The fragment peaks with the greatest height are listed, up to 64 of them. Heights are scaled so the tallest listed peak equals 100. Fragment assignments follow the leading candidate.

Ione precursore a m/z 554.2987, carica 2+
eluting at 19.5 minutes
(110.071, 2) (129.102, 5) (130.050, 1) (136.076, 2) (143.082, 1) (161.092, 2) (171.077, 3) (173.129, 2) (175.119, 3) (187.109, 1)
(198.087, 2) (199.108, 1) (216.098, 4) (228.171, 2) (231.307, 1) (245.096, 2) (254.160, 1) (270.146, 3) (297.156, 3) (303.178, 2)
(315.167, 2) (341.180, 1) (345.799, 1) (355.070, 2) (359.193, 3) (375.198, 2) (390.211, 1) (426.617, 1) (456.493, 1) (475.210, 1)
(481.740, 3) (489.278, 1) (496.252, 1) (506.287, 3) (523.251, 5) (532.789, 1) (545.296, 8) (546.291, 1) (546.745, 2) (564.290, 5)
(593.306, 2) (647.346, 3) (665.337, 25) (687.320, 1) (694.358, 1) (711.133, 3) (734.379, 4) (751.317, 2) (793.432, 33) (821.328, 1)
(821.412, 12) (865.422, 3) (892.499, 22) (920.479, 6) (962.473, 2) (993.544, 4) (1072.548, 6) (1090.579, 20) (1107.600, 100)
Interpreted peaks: 793.432 y6, 665.337 y5, 892.499 y7, 545.296 precursor-18^2, 564.290 y4, 993.544 y8, 216.098 b2, 175.119 y1, 297.156 b3-18, 198.087 b2-18, 315.167 b3, 303.178 y2
Sequence: NTVKTFNQR (very strong)
Mods: none; Molecular formula: C47H78N16O15; Calculated monoisotopic mass: 1106.5833 Da; Bonds covered: 7 of 8; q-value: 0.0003; Source protein: Lysosomal Pro-X carboxypeptidase (PRCP, P42785); Protein's organism: Homo sapiens

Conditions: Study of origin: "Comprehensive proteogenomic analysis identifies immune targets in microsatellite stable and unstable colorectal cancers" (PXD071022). Taxon: Homo sapiens. No enzymatic digestion preceded the measurement of these peptides. These spectra were measured on Orbitrap Ascend.